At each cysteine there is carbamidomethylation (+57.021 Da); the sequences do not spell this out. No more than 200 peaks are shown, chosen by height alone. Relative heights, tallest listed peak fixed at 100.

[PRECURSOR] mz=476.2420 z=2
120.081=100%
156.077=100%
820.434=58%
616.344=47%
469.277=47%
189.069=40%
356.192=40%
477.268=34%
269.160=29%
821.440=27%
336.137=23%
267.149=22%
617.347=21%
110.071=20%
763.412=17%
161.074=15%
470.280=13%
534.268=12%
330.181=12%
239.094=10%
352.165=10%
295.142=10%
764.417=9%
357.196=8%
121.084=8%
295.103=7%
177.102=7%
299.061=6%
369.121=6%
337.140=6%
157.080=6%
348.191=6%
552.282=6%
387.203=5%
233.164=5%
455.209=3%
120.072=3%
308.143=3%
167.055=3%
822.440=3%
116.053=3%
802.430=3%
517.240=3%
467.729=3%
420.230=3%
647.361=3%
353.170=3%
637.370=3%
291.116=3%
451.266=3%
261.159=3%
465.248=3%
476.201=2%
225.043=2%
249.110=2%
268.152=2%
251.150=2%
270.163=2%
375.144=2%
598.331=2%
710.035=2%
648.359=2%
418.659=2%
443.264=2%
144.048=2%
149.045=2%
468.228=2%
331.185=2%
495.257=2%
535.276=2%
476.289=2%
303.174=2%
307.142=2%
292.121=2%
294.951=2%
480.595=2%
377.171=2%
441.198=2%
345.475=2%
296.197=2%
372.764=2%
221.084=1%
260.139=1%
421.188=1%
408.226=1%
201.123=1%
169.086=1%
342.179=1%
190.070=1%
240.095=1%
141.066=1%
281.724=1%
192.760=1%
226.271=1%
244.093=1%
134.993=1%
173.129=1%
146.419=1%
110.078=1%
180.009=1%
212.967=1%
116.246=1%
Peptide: MGFFLSLH (prob. 99%)
Modifications: none
Explained intensity: 80%
From protein: Protein AAR2 homolog (AAR2, Q9Y312)
Taxon: Homo sapiens
Residues the ladder does not order: none
Assigned peaks:
156.08	y(1)
269.16	y(2)
356.19	y(3)
469.28	y(4)
616.34	y(5)
763.41	y(6)
820.43	y(7)
189.07	b(2)
336.14	b(3)
251.15	y(2)-18
451.27	y(4)-18
598.33	y(5)-18
802.43	y(7)-18
161.07	a(2)
308.14	a(3)
467.73	precursor-17^2
173.13	int LS-28
201.12	int LS
233.16	int FL-28
261.16	int FL
267.15	int FF-28
295.14	int FF
330.18	int FLS-18
348.19	int FLS
352.17	int GFF
408.23	int FFL
465.25	int GFFL
495.26	int FFLS
110.07	immonium H
120.08	immonium F
121.08	immonium F+i
157.08	y(1)+i
190.07	b(2)+i
268.15	int FF-28+i
270.16	y(2)+i
331.19	int FLS-18+i
337.14	b(3)+i
353.17	int GFF+i
357.20	y(3)+i
468.23	precursor-17^2+i
470.28	y(4)+i
617.35	y(5)+i
764.42	y(6)+i
821.44	y(7)+i
822.44	y(7)+2i

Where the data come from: This sample is of Homo sapiens origin. The fragmentation method was HCD.